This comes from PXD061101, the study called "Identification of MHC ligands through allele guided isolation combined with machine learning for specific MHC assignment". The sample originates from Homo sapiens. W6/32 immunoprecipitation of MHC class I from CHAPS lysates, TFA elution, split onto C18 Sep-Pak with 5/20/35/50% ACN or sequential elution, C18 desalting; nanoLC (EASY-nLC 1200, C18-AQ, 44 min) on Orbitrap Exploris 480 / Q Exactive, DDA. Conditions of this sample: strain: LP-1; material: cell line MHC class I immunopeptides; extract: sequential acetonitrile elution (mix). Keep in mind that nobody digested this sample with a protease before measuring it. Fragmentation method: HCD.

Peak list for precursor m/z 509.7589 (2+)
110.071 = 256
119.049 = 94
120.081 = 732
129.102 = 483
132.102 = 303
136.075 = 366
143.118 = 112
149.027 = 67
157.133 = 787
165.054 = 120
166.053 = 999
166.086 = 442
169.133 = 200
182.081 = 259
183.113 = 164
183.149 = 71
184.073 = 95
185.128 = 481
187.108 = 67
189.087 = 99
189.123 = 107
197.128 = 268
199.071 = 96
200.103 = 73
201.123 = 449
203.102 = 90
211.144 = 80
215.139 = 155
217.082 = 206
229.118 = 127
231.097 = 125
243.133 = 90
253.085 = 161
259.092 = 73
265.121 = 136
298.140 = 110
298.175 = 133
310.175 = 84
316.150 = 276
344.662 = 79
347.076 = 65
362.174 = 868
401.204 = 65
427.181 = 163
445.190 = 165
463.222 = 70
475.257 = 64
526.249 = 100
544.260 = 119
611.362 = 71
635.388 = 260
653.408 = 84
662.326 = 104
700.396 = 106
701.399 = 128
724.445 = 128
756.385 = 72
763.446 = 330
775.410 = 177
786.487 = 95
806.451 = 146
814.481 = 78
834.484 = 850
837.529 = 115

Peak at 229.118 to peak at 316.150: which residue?
The gap amounts to 87.032; the matching residue is serine (S) at residue mass 87.032.

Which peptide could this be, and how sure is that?
EVSEVIPVM[Oxidation]
ID confidence: very high, 99%

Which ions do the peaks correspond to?
ion	m/z
y1	166.053
y3	362.174
a2	201.123
b3	316.150
b4	445.190
b4-H2O	427.181
y2	265.121
y3-CH4SO	298.175
b2	229.118
b5	544.260
b3-H2O	298.140
b5-H2O	526.249
y4	475.257

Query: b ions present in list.
b2, b3, b4 and b5.

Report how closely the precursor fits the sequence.
The m/z calculates to 509.7599, so the error is -2.0 ppm.